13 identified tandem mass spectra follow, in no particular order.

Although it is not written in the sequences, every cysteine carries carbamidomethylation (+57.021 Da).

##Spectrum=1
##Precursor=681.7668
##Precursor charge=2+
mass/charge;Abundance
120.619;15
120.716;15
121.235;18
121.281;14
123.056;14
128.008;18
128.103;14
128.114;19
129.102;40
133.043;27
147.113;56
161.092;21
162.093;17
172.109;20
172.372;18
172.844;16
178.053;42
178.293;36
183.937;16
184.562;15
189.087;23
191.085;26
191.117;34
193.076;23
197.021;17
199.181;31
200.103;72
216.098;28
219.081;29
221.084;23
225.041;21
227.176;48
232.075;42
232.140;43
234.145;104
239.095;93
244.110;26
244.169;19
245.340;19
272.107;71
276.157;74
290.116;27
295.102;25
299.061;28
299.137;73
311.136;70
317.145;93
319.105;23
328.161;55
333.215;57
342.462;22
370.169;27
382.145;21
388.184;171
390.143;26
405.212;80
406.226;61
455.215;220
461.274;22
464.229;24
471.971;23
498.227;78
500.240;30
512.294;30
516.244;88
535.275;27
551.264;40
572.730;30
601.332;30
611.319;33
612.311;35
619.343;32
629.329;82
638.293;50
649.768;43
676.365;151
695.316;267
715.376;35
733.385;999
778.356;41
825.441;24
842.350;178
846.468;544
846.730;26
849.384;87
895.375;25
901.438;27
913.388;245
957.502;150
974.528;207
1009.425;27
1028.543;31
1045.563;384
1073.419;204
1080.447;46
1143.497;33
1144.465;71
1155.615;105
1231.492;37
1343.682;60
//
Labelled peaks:
  133.043 imm(C(cam))
  191.085 a2
  219.081 b2
  232.140 y2
  272.107 b3-H2O
  290.116 b3
  311.136 y6-NH3++
  319.105 internal SAC
  390.143 internal SACA
  464.229 y4
  551.264 y5
  572.730 y11++
  638.293 y6
  649.768 precursor-CH4SO++
  695.316 y7
  778.356 y8-CH4SO
  842.350 y8
  849.384 y9-CH4SO
  895.375 y9-H2O
  913.388 y9
  1009.425 y10-CH4SO
  1073.419 y10
  1144.465 y11
  1231.492 y12
Best hit: MSACAM(+15.99)GSSTMGR [very strong, 99%]
Matched intensity: 24%; Bond coverage: 10 of 12; Protein: Lamina-associated polypeptide 2, isoforms alpha/zeta (Tmpo, Q61033); Protein positions: 637-649; Neutral mass: 1361.519 Da

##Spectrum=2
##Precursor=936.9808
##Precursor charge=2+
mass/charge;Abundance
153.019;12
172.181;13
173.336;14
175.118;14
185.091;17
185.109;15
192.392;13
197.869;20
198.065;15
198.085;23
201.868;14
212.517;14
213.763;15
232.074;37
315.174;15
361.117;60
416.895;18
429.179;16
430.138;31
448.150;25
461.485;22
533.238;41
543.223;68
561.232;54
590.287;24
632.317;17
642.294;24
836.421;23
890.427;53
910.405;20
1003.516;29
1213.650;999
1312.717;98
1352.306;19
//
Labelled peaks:
  175.118 y1
  232.074 b2
  361.117 b3
  430.138 b4-H2O
  448.150 b4
  533.238 a5
  543.223 b5-H2O
  561.232 b5
  590.287 y5
  642.294 b6-H2O
  890.427 y8
  1003.516 y9
  1213.650 y11
  1312.717 y12
Best hit: CAESLVPLLSNVNVSDR [very strong, 99%]
Matched intensity: 82%; Bond coverage: 9 of 16; Protein: Serine/threonine-protein phosphatase 6 regulatory ankyrin repeat subunit A (Ankrd28, Q505D1); Protein positions: 122-138; Neutral mass: 1871.947 Da

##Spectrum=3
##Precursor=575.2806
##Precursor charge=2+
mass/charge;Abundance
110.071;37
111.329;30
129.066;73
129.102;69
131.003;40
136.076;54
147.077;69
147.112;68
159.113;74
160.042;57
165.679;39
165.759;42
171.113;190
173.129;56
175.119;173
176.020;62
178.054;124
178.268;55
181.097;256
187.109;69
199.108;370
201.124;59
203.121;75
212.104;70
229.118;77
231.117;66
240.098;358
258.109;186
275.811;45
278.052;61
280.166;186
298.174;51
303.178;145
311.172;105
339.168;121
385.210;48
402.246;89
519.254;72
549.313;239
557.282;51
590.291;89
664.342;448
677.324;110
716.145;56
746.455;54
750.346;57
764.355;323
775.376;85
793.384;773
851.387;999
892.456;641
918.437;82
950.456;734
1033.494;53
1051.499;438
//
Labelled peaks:
  175.119 y1
  240.098 b2-H2O
  258.109 b2
  303.178 y2
  339.168 b3-H2O
  402.246 y3
  549.313 y4
  664.342 y5
  775.376 y6-H2O
  793.384 y6
  892.456 y7
Best hit: EQVEDFVQR [very strong, 99%]
Matched intensity: 36%; Bond coverage: 7 of 8; Protein: Chromodomain-helicase-DNA-binding protein 1-like (Chd1l, Q9CXF7); Protein positions: 222-230; Neutral mass: 1148.547 Da

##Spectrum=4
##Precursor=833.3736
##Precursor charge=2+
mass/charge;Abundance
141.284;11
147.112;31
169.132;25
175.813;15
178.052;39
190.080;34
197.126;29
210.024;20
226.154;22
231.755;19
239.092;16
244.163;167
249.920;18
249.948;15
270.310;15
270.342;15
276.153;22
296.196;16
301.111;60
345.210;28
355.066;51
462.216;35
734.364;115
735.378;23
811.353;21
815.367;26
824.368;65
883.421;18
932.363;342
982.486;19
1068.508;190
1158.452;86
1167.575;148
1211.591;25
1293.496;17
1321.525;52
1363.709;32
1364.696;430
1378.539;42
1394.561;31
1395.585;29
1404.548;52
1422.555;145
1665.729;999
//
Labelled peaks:
  147.112 y1
  226.154 y2-H2O
  244.163 y2
  345.210 y3
  734.364 y6
  824.368 precursor-H2O++
  932.363 b7
  1158.452 b9
  1321.525 b10
  1404.548 b11-H2O
  1422.555 b11
  1665.729 precursor
Best hit: SREEEWDPEYTPK [strong, 90%]
Matched intensity: 58%; Bond coverage: 5 of 12; Protein: Thyroid hormone receptor-associated protein 3 (Thrap3, Q569Z6); Protein positions: 860-872; Neutral mass: 1664.733 Da

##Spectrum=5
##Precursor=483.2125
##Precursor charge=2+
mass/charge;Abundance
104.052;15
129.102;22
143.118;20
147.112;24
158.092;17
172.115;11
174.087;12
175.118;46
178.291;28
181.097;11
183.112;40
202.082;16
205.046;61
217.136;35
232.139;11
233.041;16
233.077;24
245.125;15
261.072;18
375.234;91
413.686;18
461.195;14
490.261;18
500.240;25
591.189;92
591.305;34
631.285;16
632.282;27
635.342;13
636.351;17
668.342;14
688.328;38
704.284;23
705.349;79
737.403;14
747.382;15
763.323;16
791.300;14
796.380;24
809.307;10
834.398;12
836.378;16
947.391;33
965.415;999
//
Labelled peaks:
  104.052 imm(M)
  158.092 y1-NH3
  175.118 y1
  245.125 y2-NH3
  375.234 y3
  591.189 b5
  791.300 b7
  965.415 precursor
Best hit: (+42.01)-MDNGMLSR [strong, 90%]
Matched intensity: 61%; Bond coverage: 2 of 7; Protein: Gamma-aminobutyric acid receptor subunit alpha-5 (Gabra5, Q8BHJ7); Protein positions: 1-8; Neutral mass: 964.410 Da

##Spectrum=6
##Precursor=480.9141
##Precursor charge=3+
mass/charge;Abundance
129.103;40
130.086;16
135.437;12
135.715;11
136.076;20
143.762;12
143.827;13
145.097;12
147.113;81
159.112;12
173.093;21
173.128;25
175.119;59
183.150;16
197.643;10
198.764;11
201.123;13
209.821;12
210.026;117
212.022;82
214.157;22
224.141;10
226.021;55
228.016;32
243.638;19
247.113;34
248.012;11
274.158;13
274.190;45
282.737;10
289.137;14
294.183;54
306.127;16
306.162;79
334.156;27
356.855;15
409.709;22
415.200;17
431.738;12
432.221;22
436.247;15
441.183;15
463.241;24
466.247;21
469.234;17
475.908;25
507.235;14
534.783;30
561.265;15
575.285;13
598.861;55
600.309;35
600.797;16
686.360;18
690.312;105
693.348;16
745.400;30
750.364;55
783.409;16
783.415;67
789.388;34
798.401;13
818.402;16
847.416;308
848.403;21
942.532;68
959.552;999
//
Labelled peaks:
  175.119 y1
  214.157 a2
  224.141 b2-H2O
  247.113 b4-NH3++
  356.855 y8+++
  409.709 y6++
  415.200 y3-NH3
  431.738 b7-H2O++
  432.221 y3
  466.247 y7++
  534.783 y8++
  561.265 y4
  690.312 y5
  818.402 y6
Best hit: QLMHLKEEQER [strong, 90%]
Matched intensity: 13%; Bond coverage: 7 of 10; Protein: Differentially expressed in FDCP 6 (Def6, Q8C2K1); Protein positions: 472-482; Neutral mass: 1439.720 Da

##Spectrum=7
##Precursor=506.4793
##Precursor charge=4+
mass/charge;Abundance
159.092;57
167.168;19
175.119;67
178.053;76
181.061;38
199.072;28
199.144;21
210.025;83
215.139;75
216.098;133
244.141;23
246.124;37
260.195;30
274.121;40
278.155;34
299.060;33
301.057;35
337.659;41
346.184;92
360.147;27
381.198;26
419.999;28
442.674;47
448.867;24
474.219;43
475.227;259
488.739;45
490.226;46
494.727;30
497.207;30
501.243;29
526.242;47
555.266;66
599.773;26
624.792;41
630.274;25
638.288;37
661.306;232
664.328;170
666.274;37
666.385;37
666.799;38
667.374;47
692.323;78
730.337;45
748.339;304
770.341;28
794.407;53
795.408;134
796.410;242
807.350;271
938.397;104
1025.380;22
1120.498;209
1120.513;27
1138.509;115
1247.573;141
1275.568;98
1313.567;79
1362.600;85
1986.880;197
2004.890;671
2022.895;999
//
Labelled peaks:
  159.092 imm(W)
  175.119 y1
  244.141 b2
  337.659 b6-H2O++
  346.184 y3
  381.198 b3
  475.227 y4
  526.242 b9++
  555.266 b5
  599.773 y10-H2O++
  638.288 b11++
  661.306 y5
  664.328 a6
  692.323 b6
  748.339 y6
  807.350 b7
  938.397 b8
  1120.498 b10-H2O
  1138.509 b10
  1247.573 a11
  1275.568 b11
  1313.567 y11-H2O
  1362.600 b12
  2022.895 precursor
Best hit: SRHSSHDMLSHSWEGNR [very strong, 99%]
Matched intensity: 58%; Bond coverage: 13 of 16; Protein: Tight junction protein 2 (Tjp2, Q9Z0U1); Protein positions: 136-152; Neutral mass: 2021.888 Da

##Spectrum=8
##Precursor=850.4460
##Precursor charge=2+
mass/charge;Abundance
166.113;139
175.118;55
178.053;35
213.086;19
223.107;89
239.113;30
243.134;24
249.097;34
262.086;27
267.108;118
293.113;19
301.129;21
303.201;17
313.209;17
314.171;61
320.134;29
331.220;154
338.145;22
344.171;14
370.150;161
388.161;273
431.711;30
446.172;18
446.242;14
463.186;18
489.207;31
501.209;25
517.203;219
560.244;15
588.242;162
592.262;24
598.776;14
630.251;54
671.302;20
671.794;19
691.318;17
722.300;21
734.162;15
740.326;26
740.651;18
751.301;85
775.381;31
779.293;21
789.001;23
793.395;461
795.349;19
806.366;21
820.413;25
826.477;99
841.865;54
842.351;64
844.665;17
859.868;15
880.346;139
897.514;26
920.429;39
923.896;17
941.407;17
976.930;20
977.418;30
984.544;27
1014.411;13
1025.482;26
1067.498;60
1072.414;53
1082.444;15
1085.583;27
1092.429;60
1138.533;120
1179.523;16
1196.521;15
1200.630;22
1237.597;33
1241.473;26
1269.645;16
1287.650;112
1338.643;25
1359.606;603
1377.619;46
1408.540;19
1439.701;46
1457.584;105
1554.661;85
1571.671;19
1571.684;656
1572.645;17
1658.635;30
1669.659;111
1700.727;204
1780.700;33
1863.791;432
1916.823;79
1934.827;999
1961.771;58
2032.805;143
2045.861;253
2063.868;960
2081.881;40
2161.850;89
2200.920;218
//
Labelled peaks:
  243.134 b2
  303.201 y3
  314.171 b3
  826.477 y8
  897.514 y9
  984.544 y10
  1085.583 y11
  1200.630 y12
  1269.645 y13-H2O
  1287.650 y13
Best hit: IEAVSDTSAPQAQVGVK [strong, 90%]
Matched intensity: 5%; Bond coverage: 9 of 16; Protein: RNA polymerase II-associated protein 3 (Rpap3, Q9D706); Protein positions: 494-510; Neutral mass: 1698.877 Da

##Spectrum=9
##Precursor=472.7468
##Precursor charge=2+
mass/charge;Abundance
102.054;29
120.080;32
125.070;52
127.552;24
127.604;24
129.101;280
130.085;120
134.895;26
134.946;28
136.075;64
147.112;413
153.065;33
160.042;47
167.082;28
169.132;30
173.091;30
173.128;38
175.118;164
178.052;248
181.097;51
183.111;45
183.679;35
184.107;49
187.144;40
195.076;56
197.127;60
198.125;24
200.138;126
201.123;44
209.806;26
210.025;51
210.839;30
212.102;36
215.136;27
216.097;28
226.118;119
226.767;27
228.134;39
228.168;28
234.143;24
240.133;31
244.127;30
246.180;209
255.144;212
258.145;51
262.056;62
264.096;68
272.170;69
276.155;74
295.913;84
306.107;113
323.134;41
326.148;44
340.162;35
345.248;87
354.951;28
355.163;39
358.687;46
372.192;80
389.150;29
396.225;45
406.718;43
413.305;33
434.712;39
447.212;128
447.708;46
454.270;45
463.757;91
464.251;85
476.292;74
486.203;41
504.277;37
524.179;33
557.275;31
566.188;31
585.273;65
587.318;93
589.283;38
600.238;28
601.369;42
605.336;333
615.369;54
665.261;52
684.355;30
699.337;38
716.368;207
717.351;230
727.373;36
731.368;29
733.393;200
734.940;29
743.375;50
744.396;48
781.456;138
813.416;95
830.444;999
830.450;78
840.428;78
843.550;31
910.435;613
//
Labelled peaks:
  102.054 imm(E)
  129.101 y1-H2O
  130.085 y1-NH3
  147.112 y1
  184.107 a2
  195.076 b2-NH3
  212.102 b2
  228.168 y2-H2O
  246.180 y2
  323.134 b3-NH3
  340.162 b3
  345.248 y3
  355.163 internal PQE
  358.687 y6-NH3++
  389.150 internal QEM
  406.718 y7-H2O++
  476.292 y4
  486.203 internal PQEM
  585.273 internal PQEMV
  587.318 y5-H2O
  600.238 b5
  605.336 y5
  716.368 y6-NH3
  733.393 y6
  813.416 y7-NH3
  830.444 y7
Best hit: NPQEMVVK [very strong, 99%]
Matched intensity: 43%; Bond coverage: 7 of 7; Protein: Activating signal cointegrator 1 (Trip4, Q9QXN3); Protein positions: 543-550; Neutral mass: 943.479 Da

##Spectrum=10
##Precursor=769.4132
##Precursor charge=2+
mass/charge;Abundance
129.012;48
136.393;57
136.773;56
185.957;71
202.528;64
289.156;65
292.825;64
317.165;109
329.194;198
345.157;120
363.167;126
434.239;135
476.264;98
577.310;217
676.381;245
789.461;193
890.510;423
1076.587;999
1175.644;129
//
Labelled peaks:
  329.194 y3
  345.157 b4-H2O
  363.167 b4
  476.264 y4
  577.310 y5
  676.381 y6
  789.461 y7
  890.510 y8
  1076.587 y9
  1175.644 y10
Best hit: AGSFVWTLVTFPGR [very strong, 99%]
Matched intensity: 80%; Bond coverage: 8 of 13; Neutral mass: 1536.812 Da

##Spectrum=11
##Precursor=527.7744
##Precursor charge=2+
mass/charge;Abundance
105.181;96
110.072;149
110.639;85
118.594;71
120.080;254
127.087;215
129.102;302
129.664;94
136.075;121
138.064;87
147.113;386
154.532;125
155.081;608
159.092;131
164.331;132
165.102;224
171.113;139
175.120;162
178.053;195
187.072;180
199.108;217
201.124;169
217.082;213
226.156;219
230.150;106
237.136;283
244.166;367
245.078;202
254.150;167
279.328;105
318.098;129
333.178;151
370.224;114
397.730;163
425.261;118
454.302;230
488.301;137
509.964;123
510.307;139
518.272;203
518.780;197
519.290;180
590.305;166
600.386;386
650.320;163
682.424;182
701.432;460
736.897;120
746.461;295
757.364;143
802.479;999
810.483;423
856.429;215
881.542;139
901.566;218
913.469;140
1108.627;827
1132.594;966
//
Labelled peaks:
  129.102 y1-H2O
  147.113 y1
  217.082 a2
  226.156 y2-H2O
  244.166 y2
  245.078 b2
  454.302 y4
Best hit: DENLEPLPK [strong, 90%]
Matched intensity: 14%; Bond coverage: 4 of 8; Protein: Membrane-associated guanylate kinase, WW and PDZ domain-containing protein 3 (Magi3, Q9EQJ9); Protein positions: 292-300; Neutral mass: 1053.534 Da

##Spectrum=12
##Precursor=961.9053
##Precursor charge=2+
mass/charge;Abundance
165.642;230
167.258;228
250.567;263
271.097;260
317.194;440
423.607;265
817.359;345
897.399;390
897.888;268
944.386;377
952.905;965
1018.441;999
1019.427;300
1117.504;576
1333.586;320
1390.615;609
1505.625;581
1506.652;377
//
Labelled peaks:
  317.194 y3
  817.359 y16++
  897.399 y17++
  944.386 b9-H2O
  952.905 precursor-H2O++
  1018.441 y10
  1117.504 y11
  1333.586 y13
  1390.615 y14
  1505.625 y15
Best hit: ECKDGSEVGAEEEADAAR [strong, 90%]
Matched intensity: 72%; Bond coverage: 8 of 17; Protein: Shugoshin 2A (Sgo2a, Q7TSY8); Protein positions: 407-424; Neutral mass: 1921.796 Da

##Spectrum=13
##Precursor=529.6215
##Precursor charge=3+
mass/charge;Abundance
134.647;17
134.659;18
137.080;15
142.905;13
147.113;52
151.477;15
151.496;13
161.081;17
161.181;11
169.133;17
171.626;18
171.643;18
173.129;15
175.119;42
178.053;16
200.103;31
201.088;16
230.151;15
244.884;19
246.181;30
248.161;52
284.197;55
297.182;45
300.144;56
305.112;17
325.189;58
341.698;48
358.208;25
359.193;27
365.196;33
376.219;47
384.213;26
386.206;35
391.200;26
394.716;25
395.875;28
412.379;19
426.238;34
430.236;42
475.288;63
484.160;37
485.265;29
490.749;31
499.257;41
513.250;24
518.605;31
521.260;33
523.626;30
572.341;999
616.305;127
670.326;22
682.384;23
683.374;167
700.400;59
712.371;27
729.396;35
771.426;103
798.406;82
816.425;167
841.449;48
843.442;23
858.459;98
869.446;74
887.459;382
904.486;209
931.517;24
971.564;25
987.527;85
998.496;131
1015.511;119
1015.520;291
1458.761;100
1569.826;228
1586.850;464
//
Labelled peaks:
  147.113 y1
  200.103 internal AQ
  230.151 y2-H2O
  248.161 y2
  300.144 b5-NH3++
  325.189 internal QPV
  341.698 y6-H2O++
  358.208 y3-H2O
  359.193 y3-NH3
  365.196 b6++
  376.219 y3
  426.238 internal PVQT
  475.288 y4
  499.257 b9-H2O++
  523.626 precursor-H2O+++
  572.341 y5
  616.305 b5
  682.384 y6-H2O
  683.374 y6-NH3
  700.400 y6
  712.371 b6-NH3
  729.396 b6
  771.426 y7
  798.406 b7-H2O
  816.425 b7
  841.449 y8-NH3
  858.459 y8
  869.446 b8-H2O
  887.459 b8
  971.564 y9
  987.527 a9
  998.496 b9-NH3
  1015.520 b9
  1458.761 y13
  1586.850 precursor
Best hit: KSREDLSAQPVQTK [very strong, 99%]
Matched intensity: 74%; Bond coverage: 10 of 13; Protein: Tight junction protein 1 (Tjp1, P39447); Protein positions: 616-629; Neutral mass: 1585.843 Da

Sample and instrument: The material is from Mus musculus. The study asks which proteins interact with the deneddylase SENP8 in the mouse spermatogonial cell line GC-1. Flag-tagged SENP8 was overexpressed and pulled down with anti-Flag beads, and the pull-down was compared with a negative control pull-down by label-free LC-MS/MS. The digest was prepared with trypsin. Analysis was carried out on Orbitrap Fusion Lumos. The software merged each recognised isotope cluster into one peak at charge 1.